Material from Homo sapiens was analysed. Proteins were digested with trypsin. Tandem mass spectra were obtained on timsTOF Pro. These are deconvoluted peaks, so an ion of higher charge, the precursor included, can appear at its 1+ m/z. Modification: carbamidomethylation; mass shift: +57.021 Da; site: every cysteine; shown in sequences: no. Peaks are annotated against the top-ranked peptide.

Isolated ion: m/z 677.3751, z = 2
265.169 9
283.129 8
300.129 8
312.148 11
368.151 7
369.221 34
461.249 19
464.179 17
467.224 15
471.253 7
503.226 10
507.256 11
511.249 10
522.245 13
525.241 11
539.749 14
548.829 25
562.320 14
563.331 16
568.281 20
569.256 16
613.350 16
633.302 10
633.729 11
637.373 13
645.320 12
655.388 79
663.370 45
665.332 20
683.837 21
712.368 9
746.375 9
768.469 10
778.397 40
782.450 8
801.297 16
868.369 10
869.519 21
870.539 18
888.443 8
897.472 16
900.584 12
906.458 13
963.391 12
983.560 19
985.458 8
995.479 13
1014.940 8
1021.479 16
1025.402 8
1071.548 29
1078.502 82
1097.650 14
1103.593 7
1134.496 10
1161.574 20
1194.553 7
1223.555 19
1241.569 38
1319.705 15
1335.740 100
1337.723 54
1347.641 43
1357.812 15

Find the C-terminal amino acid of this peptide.
Arginine, R.

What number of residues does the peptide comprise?
Number of residues: 12.

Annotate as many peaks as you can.
y3 (369.221); b4-H2O (467.224); y10(2+) (548.829); b5-H2O (568.281); b5-NH3 (569.256); y11(2+) (613.350); y6-H2O (637.373); y6 (655.388); y7 (768.469); y8 (869.519); y9 (983.560)

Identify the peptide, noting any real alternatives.
QELNTIASKPPR
Posterior probability: 0.99